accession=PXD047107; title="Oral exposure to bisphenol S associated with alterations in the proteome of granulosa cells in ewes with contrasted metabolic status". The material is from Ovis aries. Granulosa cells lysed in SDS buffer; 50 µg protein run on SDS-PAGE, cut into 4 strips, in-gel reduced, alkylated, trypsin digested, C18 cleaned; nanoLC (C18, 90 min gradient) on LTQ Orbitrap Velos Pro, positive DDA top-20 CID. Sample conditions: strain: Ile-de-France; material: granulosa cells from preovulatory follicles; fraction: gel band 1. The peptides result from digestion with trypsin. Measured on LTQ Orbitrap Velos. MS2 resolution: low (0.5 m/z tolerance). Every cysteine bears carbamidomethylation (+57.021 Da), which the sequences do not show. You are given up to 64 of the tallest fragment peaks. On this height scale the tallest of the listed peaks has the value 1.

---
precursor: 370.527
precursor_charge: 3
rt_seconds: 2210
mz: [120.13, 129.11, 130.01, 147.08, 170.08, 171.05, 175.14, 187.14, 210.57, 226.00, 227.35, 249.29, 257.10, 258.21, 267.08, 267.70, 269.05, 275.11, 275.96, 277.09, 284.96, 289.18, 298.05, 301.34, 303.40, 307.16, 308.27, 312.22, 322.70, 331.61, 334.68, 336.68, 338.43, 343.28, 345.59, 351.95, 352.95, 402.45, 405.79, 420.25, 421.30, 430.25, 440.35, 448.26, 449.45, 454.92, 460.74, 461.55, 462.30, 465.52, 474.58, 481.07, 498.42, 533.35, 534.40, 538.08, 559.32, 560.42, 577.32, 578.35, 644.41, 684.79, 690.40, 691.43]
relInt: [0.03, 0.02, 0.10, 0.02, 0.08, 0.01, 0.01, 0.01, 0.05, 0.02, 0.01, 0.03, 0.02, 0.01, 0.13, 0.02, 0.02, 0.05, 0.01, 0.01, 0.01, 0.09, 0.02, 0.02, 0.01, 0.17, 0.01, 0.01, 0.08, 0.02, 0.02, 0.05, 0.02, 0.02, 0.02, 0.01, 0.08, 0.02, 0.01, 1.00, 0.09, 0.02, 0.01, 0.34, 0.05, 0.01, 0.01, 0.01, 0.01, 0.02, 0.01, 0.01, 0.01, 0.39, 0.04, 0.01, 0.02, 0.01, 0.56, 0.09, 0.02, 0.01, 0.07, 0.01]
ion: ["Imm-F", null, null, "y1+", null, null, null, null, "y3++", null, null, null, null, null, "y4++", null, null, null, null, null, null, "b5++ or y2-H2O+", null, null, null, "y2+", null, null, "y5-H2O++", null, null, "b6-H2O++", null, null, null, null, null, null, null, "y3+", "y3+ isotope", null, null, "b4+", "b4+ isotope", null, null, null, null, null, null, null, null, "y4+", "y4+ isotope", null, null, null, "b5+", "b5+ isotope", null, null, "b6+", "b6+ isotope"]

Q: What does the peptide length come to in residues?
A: 9 amino acid residues.

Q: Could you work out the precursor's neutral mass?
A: 1108.559 Da, which is the difference m/z − 1.00728 multiplied by 3.

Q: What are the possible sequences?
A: KGDFELLCK - 99%

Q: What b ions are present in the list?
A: b4, b5 and b6.